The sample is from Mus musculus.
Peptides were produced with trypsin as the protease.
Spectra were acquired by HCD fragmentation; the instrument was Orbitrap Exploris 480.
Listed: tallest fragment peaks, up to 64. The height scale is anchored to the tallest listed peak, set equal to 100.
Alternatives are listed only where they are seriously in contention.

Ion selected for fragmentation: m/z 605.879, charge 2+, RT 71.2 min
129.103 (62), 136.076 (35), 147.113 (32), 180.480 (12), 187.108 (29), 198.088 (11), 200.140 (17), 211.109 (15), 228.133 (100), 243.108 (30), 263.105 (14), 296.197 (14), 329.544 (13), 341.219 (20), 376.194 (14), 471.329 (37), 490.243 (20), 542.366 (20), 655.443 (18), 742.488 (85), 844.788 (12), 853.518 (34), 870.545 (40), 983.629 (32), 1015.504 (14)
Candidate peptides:
* LNIQSLAPVKK (confidence 0.99)
Elemental formula: C55H99N15O15 | Monoisotopic mass: 1209.7445 Da | Intensity explained: 70% | From protein: Periaxin (Prx, O55103) | Species: Mus musculus | Order not shown by the fragments: L1-N2, P8-K10
Assigned peaks:
129.103 62 y1-H2O
136.076 35 ?
147.113 32 y1
180.480 12 ?
187.108 29 ?
198.088 11 ?
200.140 17 a2
211.109 15 b2-NH3
228.133 100 b2
243.108 30 ?
263.105 14 ?
296.197 14 ?
329.544 13 ?
341.219 20 b3
376.194 14 ?
471.329 37 y4
490.243 20 ?
542.366 20 y5
655.443 18 y6
742.488 85 y7
844.788 12 ?
853.518 34 y8-NH3
870.545 40 y8
983.629 32 y9
1015.504 14 ?